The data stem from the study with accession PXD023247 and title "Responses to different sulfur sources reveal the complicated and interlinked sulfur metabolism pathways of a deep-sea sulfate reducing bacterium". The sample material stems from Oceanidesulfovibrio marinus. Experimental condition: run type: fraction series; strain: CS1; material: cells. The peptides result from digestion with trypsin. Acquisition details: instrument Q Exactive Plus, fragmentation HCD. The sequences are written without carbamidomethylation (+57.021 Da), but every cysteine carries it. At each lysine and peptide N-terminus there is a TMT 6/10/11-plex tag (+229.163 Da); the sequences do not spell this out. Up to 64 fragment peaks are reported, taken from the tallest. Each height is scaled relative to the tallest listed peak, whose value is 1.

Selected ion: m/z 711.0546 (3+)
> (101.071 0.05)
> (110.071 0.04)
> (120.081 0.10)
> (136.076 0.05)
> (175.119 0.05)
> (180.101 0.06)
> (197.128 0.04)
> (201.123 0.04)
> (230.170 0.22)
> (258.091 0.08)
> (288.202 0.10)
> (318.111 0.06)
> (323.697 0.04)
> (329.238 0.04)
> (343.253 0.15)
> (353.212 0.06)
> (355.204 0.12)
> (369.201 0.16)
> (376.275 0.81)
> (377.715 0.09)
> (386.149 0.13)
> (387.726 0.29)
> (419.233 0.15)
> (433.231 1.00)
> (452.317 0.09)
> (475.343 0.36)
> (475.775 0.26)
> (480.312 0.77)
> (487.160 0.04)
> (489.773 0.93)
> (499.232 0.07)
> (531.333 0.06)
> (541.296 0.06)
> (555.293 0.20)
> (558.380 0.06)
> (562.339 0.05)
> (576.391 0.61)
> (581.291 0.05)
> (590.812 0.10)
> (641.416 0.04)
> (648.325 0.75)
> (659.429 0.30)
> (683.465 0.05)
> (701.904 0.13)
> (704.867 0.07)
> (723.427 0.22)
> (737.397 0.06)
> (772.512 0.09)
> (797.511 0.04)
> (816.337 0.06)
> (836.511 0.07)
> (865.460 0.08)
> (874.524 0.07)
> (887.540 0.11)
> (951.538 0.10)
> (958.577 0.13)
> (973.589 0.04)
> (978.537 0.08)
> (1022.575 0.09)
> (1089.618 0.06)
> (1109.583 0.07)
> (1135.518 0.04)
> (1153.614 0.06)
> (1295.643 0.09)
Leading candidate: LHPCQLMADLM[Oxidation]TVK - secure
Mods: oxidation on M11; Formula: C87[13C]8H161N21[15N]2O25S3; Monoisotopic mass: 2130.1405 Da; Precursor error: +0.7 ppm; Matched intensity: 80%; Backbone bonds with an ion: 12 of 13; Protein: Ornithine carbamoyltransferase (argF, A0ABX6NEA0); Protein positions: 126-139; Protein's organism: Oceanidesulfovibrio marinus; Measured neutral mass: 2130.142 Da
Labelled peaks: 101.071 [immonium Q], 110.071 [immonium H], 201.123 [int TV], 230.170 [whole tag], 258.091 [int PC], 318.111 [int MAD], 343.253 [b1], 353.212 [y4-H2O²⁺], 369.201 [b4²⁺], 376.275 [y1], 386.149 [int PCQ], 433.231 [b5²⁺], 452.317 [a2], 475.343 [y2], 480.312 [b2], 489.773 [b6²⁺], 499.232 [int PCQL], 555.293 [b7²⁺], 558.380 [y3-H2O], 576.391 [y3], 590.812 [b8²⁺], 648.325 [b9²⁺], 659.429 [y4-CH4SO], 704.867 [b10²⁺], 723.427 [y4], 737.397 [b4], 772.512 [y5-CH4SO], 836.511 [y5], 865.460 [b5], 887.540 [y6-CH4SO], 951.538 [y6], 958.577 [y7-CH4SO], 978.537 [b6], 1022.575 [y7], 1089.618 [y8-CH4SO], 1109.583 [b7], 1153.614 [y8], 1295.643 [b9]